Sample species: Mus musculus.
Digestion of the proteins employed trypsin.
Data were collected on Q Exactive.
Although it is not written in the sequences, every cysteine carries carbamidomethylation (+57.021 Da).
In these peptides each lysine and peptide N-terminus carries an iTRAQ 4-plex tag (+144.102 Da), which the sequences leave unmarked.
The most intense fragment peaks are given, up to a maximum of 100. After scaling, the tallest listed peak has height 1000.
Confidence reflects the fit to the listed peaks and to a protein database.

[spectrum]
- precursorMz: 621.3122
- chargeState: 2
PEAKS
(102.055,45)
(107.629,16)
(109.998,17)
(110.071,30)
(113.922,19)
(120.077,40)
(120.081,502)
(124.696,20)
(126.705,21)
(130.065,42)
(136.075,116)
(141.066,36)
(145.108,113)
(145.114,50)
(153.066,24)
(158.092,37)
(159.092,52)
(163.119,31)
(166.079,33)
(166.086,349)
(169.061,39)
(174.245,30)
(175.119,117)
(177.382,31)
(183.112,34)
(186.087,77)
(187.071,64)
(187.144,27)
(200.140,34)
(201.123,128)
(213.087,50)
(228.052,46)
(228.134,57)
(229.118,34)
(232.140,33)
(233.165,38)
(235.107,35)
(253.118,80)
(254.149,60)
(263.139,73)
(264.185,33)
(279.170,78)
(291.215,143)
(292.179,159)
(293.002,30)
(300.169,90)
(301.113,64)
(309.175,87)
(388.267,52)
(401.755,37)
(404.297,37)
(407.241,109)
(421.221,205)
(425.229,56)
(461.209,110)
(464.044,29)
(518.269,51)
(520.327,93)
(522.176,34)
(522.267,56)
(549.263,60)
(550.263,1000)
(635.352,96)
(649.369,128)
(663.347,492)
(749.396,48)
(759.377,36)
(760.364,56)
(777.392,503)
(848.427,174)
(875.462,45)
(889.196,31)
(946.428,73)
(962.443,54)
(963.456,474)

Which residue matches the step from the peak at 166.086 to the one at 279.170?
The step is 113.084; leucine or isoleucine (L/I) has residue mass 113.084 and matches it.

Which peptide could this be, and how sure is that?
* FEELNADLF | 99%

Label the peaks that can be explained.
102.06 -> imm(E), 120.08 -> imm(F), 145.11 -> intact tag, 158.09 -> int NA-CO, 166.09 -> y1, 186.09 -> int NA, 187.07 -> int AD, 200.14 -> int LN-CO, 201.12 -> int DL-CO, 228.13 -> int LN, 229.12 -> int DL, 264.19 -> a1, 279.17 -> y2, 292.18 -> b1, 301.11 -> int NAD, 421.22 -> b2, 522.27 -> a3, 550.26 -> b3, 635.35 -> a4, 663.35 -> b4, 749.40 -> a5, 759.38 -> b5-H2O, 760.36 -> b5-NH3, 777.39 -> b5, 848.43 -> b6, 946.43 -> b7-NH3, 963.46 -> b7